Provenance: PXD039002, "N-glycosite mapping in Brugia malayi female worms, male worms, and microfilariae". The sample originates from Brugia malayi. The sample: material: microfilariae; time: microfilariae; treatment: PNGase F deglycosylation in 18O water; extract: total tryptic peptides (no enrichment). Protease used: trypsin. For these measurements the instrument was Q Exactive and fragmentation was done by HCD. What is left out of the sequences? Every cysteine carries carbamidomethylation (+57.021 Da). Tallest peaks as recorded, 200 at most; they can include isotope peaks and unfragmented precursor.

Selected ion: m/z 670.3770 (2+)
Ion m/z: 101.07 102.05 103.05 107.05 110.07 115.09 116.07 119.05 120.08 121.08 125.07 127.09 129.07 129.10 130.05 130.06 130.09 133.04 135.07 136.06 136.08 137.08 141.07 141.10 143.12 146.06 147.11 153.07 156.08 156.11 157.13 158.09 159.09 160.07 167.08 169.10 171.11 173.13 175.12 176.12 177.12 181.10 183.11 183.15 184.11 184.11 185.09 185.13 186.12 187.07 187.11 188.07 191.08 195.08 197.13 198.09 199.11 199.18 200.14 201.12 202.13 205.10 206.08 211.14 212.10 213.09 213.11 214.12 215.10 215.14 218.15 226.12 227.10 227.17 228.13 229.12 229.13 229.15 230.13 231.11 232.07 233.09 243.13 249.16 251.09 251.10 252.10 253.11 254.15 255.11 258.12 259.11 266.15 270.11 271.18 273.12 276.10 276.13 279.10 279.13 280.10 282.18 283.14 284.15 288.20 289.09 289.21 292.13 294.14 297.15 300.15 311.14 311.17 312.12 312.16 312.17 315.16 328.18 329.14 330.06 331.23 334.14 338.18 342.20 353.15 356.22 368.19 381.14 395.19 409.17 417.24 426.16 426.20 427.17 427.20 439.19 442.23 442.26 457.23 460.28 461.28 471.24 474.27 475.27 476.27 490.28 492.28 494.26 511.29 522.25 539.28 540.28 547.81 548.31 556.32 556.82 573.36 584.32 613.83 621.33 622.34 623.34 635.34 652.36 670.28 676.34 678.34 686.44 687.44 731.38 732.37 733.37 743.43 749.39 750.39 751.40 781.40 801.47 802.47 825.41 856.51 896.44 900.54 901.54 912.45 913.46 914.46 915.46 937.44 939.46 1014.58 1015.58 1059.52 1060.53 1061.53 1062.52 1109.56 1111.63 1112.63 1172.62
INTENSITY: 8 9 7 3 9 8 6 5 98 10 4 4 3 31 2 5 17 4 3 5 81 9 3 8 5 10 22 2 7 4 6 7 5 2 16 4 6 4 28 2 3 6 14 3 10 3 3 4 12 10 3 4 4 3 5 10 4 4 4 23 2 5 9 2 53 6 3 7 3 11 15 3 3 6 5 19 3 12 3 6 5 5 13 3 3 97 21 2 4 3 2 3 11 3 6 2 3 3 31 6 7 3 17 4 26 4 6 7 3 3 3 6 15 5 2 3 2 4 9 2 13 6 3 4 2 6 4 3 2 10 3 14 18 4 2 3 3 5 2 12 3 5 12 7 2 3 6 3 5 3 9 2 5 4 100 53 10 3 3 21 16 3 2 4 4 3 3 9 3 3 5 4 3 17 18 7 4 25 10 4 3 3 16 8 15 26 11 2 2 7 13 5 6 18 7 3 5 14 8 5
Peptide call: LDPNVDLIELAK
P(correct): 0.99
PTMs: none | Elemental formula: C60H102N14O20 | Mass error: -0.0 ppm | Intensity explained: 30% | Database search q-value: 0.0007 | Taxon: Brugia malayi | Neutral mass: 1338.739 Da
Annotation: 147.11 -> y1, 218.15 -> y2, 331.23 -> y3, 460.28 -> y4, 573.36 -> y5, 686.44 -> y6, 801.47 -> y7, 900.54 -> y8, 1014.58 -> y9, 1111.63 -> y10, 556.32 -> y10 2+, 613.83 -> y11 2+, 229.12 -> b2, 539.28 -> b5, 129.10 -> y1-H2O, 130.09 -> y1-NH3, 200.14 -> y2-H2O, 442.26 -> y4-H2O, 547.81 -> y10-NH3 2+, 522.25 -> b5-NH3, 201.12 -> a2, 511.29 -> a5, 311.17 -> internal PNV, 328.18 -> internal VDL, 329.14 -> internal NVD, 342.20 -> internal DLI, 356.22 -> internal LIE, 426.20 -> internal DPNV, 442.23 -> internal NVDL, 471.24 -> internal DLIE, 652.36 -> internal PNVDLI, 102.05 -> immonium E, 202.13 -> a2 isotope, 312.17 -> internal PNV isotope, 427.20 -> internal DPNV isotope, 461.28 -> y4 isotope, 540.28 -> b5 isotope, 548.31 -> y10-NH3 2+ isotope, 556.82 -> y10 2+ isotope, 687.44 -> y6 isotope, 802.47 -> y7 isotope, 901.54 -> y8 isotope, 1015.58 -> y9 isotope, 1112.63 -> y10 isotope
Looks chimeric with: DYFYQFGEIR [z=2] - 175.12 -> y1, 279.10 -> b2, 288.20 -> y2, 417.24 -> y3, 426.16 -> b3, 474.27 -> y4, 621.33 -> y5, 749.39 -> y6, 912.45 -> y7, 1059.52 -> y8